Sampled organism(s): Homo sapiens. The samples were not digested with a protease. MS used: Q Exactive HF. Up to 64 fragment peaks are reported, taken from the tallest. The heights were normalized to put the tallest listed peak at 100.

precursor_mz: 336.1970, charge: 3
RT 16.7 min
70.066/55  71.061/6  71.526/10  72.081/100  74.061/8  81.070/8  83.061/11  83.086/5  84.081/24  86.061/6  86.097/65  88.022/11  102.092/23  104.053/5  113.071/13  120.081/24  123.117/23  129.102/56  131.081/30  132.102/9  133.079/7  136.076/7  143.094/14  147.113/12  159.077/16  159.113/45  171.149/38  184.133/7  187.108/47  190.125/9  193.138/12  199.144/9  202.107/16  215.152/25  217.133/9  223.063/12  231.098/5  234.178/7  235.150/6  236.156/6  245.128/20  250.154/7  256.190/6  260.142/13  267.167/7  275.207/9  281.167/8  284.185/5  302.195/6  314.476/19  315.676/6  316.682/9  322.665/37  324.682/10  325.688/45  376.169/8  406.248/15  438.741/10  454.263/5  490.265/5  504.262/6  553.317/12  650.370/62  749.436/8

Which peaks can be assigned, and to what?
m/z 70.066: Imm-P
m/z 72.081: Imm-V
m/z 74.061: y1++
m/z 84.081: Imm-K-NH3
m/z 104.053: Imm-M
m/z 120.081: Imm-F
m/z 129.102: y1-H2O+
m/z 131.081: a2+
m/z 147.113: y1+
m/z 159.077: b2+
m/z 275.207: y2+
m/z 325.688: y5++
m/z 376.169: internal PFM
m/z 406.248: y3+
m/z 454.263: b5+
m/z 504.262: internal PFMK
m/z 553.317: y4+
m/z 650.370: y5+
m/z 749.436: y6+

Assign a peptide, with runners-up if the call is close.
ASVVPFMKK 99%